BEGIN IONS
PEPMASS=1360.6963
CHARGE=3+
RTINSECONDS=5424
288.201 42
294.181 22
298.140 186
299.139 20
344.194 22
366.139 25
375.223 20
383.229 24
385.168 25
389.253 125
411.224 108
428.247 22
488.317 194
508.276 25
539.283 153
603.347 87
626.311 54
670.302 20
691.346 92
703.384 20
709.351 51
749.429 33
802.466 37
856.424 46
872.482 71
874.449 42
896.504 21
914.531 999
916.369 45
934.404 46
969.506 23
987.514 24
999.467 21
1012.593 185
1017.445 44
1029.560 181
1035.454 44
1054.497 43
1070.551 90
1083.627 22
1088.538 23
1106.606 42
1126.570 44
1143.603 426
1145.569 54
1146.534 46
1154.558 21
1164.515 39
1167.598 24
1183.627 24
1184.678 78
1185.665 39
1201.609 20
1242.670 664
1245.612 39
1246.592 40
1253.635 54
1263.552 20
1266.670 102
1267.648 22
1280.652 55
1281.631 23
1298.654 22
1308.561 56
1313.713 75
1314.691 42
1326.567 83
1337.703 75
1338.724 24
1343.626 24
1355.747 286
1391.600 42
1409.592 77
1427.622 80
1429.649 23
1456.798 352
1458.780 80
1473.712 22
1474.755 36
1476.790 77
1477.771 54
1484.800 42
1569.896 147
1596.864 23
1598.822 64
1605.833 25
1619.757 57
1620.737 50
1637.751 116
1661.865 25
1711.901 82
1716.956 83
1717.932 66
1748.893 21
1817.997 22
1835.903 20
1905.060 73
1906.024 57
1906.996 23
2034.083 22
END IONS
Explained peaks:
- 288.20: y2
- 389.25: y3
- 488.32: y4
- 603.35: y5
- 914.53: y8
- 1029.56: y9
- 1143.60: y10
- 1242.67: y11
- 1355.75: y12
- 1456.80: y13
- 1569.90: y14
- 1716.96: y15
- 1818.00: y16
- 1905.06: y17
- 934.40: b8
- 1035.45: b9
- 1326.57: b11
- 1427.62: b12
- 1637.75: b14
- 896.50: y8-H2O
- 1126.57: y10-NH3
- 1338.72: y12-NH3
- 916.37: b8-H2O
- 1017.45: b9-H2O
- 1308.56: b11-H2O
- 1409.59: b12-H2O
- 1619.76: b14-H2O
- 1620.74: b14-NH3
- 298.14: int(PAE)
- 411.22: int(IPAE)
- 508.28: int(PIPAE)
- 539.28: int(PAEIQ)
ID: LMESWGTETQYTPIPAEIQSTFLTIVNDPTLDVTLR
How sure: 99%
PTMs: none
Molecular formula: C183H287N43O60S
Calculated mass: 4079.0449 Da
Intensity explained: 63%
Bond coverage: 19 of 35
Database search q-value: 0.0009
Species: Dreissena polymorpha
Precursor neutral mass: 4079.067 Da
Residues the ladder does not order: L1-E8, Q10-Y11, P13-I14, P15-Q19, P29-L31, L35-R36

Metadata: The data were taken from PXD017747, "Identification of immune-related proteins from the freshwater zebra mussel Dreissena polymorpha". Sample species: Dreissena polymorpha. Proteolysis was carried out with trypsin. Acquired on Q Exactive HF.